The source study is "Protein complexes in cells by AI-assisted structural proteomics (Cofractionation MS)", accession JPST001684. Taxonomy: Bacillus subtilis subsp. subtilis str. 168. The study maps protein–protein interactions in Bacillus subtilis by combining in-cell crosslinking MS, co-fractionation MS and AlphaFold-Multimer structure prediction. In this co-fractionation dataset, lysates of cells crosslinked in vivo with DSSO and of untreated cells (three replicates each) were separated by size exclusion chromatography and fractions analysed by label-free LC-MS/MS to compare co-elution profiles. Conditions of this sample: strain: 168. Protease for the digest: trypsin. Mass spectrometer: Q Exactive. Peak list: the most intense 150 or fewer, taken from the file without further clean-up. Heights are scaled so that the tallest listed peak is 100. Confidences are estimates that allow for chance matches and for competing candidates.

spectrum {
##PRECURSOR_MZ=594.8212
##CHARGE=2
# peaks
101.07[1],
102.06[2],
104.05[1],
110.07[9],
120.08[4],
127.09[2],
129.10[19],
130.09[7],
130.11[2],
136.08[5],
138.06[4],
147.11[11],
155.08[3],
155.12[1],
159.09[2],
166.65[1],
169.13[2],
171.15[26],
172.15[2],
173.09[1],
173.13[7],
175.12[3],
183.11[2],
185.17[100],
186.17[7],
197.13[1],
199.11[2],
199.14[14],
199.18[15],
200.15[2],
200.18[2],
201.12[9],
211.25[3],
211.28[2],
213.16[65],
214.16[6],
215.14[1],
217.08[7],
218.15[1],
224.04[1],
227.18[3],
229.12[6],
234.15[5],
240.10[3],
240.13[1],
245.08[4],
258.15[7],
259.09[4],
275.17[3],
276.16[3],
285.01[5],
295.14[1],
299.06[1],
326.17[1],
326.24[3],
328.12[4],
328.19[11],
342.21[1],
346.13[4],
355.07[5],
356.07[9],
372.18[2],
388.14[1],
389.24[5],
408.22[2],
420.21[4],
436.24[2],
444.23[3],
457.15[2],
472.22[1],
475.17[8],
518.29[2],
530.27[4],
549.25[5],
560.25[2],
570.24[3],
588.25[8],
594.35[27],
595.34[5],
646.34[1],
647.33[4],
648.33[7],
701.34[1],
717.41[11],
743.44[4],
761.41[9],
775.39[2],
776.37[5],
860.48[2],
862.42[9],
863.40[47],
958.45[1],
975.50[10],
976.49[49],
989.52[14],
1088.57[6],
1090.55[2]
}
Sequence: VLISEEEIQ[Deamidated]K - secure, 98%
Error: -0.6 ppm
Matched intensity: 58%
Taxon: Bacillus subtilis
Fragment ions: 102.06 is Imm-E, 129.10 is y1-H2O, 130.09 is y1-NH3, 130.11 is y1-H2O isotope, 147.11 is y1, 173.13 is int. IS-CO, 183.11 is int. IS-H2O, 185.17 is a2, 186.17 is a2 isotope, 199.18 is int. LI-CO, 200.18 is int. LI-CO isotope, 201.12 is int. IS, 213.16 is b2, 214.16 is b2 isotope, 217.08 is int. SE, 227.18 is int. LI, 258.15 is y2-H2O, 259.09 is int. EE, 276.16 is y2, 326.24 is b3, 328.12 is int. SEE-H2O, 346.13 is int. SEE, 372.18 is int. EEI, 388.14 is int. EEE, 389.24 is y3, 475.17 is int. SEEE, 518.29 is y4, 647.33 is y5, 776.37 is y6, 863.40 is y7, 976.49 is y8